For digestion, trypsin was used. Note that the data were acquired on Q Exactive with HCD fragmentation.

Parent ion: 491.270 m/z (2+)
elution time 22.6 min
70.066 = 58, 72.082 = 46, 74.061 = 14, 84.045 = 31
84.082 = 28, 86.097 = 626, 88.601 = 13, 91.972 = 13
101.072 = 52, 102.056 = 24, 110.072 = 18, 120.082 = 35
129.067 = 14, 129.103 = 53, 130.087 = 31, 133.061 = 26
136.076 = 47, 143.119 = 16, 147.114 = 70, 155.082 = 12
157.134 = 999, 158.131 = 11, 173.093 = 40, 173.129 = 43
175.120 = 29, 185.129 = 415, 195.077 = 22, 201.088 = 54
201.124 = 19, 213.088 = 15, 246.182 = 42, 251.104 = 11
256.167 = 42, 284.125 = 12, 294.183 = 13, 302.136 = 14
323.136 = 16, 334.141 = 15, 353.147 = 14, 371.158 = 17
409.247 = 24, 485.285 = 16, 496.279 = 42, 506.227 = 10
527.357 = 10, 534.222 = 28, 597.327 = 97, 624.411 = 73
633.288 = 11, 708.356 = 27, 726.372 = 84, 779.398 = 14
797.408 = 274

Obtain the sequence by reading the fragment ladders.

Precursor (2+) at m/z 491.270: neutral mass 980.525 Da.

Series: y; read from: C-terminus; start: water plus a proton (19.018):
y1 147.114: +128.096 = K
y2 246.182: +99.068 = V
y3 409.247: +163.065 = Y
y4 496.279: +87.032 = S
y5 597.327: +101.048 = T
y6 726.372: +129.045 = E
y7 797.408: +71.036 = A
The last y ion falls 184.12 short of MH+, which corresponds to a gap that may be A + L/I (this step gives no order)

For the b series, read from the N-terminus and start from a proton (1.007):
b2 185.129: +184.122 = a gap that may be A + L/I (this step gives no order)
b3 256.167: +71.038 = A

Sequence with mass gaps: {184.122}AETSYVK.

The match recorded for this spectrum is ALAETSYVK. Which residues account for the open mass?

- AL: calculated 184.121, observed 184.122
Total: 980.518 Da calculated, 980.525 Da from the precursor.

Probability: 99%
Ion assignments:
immonium V: 72.082
immonium T: 74.061
immonium E-H2O: 84.045
immonium K-NH3: 84.082
immonium L/I: 86.097
immonium E: 102.056
y1-H2O+: 129.103
y1-NH3+: 130.087
immonium Y: 136.076
y1+: 147.114
a2+: 157.134
AE-CO internal: 173.093
b2+: 185.129
AE internal: 201.088
y2+: 246.182
SY internal: 251.104
b3+: 256.167
AET-H2O internal: 284.125
AET internal: 302.136
y3+: 409.247
y4+: 496.279
y5+: 597.327
y6-H2O+: 708.356
y6+: 726.372
y7-H2O+: 779.398
y7+: 797.408